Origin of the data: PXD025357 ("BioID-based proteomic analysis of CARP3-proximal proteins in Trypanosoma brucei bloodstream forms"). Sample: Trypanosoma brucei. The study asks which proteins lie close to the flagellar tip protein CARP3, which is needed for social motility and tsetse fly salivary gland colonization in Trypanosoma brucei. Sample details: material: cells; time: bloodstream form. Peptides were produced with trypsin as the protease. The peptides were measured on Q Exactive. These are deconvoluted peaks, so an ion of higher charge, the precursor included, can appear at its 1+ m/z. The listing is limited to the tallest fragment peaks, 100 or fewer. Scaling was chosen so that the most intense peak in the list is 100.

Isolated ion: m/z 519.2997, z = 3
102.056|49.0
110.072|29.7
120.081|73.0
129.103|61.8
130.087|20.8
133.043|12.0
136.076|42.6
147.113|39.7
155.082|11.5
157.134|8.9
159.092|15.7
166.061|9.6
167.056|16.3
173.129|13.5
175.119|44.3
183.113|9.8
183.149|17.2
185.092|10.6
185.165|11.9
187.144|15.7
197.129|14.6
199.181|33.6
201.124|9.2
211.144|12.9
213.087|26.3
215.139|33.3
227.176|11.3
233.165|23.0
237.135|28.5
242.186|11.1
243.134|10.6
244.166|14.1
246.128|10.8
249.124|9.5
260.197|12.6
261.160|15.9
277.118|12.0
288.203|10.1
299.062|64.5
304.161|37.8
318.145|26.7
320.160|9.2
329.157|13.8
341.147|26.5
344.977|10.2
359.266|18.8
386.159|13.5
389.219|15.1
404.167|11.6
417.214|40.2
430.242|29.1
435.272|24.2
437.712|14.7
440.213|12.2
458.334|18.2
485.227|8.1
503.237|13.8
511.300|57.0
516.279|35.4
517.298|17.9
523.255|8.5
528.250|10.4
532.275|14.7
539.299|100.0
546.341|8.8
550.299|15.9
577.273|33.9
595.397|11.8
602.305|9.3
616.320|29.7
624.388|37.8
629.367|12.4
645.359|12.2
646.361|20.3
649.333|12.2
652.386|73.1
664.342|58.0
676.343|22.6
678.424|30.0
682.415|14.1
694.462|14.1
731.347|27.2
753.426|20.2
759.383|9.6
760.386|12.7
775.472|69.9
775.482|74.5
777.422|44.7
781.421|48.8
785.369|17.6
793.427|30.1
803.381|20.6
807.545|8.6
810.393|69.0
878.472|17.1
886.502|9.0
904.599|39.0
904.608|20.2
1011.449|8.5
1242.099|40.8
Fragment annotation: 147.11 = y1+ +K, 260.20 = y2+ +I, 359.27 = y3+ +V, 458.33 = y4+ +V, 678.42 = y6+ +GY, 775.47 = y7+ +P, 329.16 = b3+ +N(deam)GR, 539.30 = b5+ +PI, 781.42 = b7+ +IE, 878.47 = b8+ +P, 129.10 = y1-H2O+, 130.09 = y1-NH3+, 242.19 = y2-H2O+, 886.50 = y8-H2O+, 511.30 = a5+, 753.43 = a7+, 318.15 = internal PGY, 320.16 = internal GYV, 417.21 = internal PGYV, 516.28 = internal PGYVV, 629.37 = internal PGYVVI, 102.06 = E immonium, 136.08 = Y immonium
Candidates, best first: {"N(deam)GRPIIEPGYVVIK": "high"}
PTMs: deamidation on N1; Chemical formula: C72H118N18O20; Cleavages seen: 8 of 13; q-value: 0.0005; Protein: C2 domain-containing protein (Tb04.29M18.770, Q583I5); Neutral mass: 1554.877 Da